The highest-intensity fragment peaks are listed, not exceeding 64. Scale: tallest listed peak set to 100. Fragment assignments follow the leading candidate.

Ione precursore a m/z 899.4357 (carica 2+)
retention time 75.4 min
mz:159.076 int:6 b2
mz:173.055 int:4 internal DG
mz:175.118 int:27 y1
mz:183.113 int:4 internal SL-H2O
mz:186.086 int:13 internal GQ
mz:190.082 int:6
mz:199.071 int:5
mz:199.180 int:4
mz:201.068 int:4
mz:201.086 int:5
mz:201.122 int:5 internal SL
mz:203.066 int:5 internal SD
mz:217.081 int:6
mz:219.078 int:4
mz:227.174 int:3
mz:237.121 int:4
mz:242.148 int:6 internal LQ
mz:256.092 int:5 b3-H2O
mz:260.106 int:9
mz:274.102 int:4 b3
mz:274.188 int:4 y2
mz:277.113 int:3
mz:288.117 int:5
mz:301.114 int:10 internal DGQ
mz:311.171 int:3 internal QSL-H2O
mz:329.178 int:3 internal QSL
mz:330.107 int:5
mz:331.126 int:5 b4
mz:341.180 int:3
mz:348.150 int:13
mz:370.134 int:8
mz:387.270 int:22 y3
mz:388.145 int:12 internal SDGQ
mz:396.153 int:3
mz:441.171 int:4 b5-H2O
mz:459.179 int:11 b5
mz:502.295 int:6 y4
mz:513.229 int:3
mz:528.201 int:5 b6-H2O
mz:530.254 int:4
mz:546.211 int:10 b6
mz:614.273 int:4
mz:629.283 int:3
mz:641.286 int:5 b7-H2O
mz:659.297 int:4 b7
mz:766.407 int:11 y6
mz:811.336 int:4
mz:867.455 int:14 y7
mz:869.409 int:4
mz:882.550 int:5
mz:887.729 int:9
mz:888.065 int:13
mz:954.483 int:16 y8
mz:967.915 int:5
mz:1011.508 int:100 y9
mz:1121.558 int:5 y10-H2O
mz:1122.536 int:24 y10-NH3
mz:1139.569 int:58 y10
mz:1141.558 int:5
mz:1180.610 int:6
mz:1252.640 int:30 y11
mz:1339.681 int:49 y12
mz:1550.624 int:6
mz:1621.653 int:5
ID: ASDGQSLQGSTTYDLVR
Certainty: confident, 99%
Runners-up: -
PTMs: none
Share of listed intensity explained: 75%
Bond coverage: 14 of 16
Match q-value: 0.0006
Order not shown by the fragments: A1-S2, T12-Y13

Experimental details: Proteins were proteolysed with trypsin. The data come from Q Exactive.